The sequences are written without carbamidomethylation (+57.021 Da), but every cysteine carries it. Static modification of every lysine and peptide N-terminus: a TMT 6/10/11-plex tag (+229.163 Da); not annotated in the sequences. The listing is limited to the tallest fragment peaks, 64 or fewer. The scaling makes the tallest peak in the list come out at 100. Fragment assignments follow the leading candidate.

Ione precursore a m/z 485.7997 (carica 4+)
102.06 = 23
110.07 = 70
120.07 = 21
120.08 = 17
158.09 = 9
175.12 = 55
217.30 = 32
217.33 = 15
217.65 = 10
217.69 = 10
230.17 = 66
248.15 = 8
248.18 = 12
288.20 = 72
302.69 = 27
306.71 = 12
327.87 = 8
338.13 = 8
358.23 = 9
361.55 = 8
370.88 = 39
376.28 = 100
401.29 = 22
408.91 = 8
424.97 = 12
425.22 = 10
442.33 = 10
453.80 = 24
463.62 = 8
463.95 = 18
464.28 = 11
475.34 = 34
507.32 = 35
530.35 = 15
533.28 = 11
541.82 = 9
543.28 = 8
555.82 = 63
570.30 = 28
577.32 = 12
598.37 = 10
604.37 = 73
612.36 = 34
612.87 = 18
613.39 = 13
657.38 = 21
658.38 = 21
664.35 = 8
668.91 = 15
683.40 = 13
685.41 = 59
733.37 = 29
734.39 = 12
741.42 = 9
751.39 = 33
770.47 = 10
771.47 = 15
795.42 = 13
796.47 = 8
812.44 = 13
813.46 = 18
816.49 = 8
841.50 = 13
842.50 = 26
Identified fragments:
ion	m/z
y1	376.28
y2	507.32
y3	604.37
y3^2	302.69
b1	358.23
b2^2	248.15
b4^3	327.87
b5^2	555.82
b5^3	370.88
b6^2	612.36
b7^2	668.91
immonium E	102.06
immonium H	110.07
whole tag	230.17
Putative IDs:
1) QHKEELLPMK (very likely)
Modified residues: only the fixed ones; Precursor neutral mass: 1939.170 Da; Order not fixed by the main ion series: K3-E4

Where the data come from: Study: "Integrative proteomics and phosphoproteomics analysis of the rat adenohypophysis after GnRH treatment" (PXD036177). The sample derives from Rattus norvegicus. Conditions of this sample: material: adenohypophysis; multiplexed conditions: negative control and GnRH (gonadorelin) treated. The peptides result from digestion with trypsin. The mass spectrometer used was Q Exactive HF, with HCD as the fragmentation method.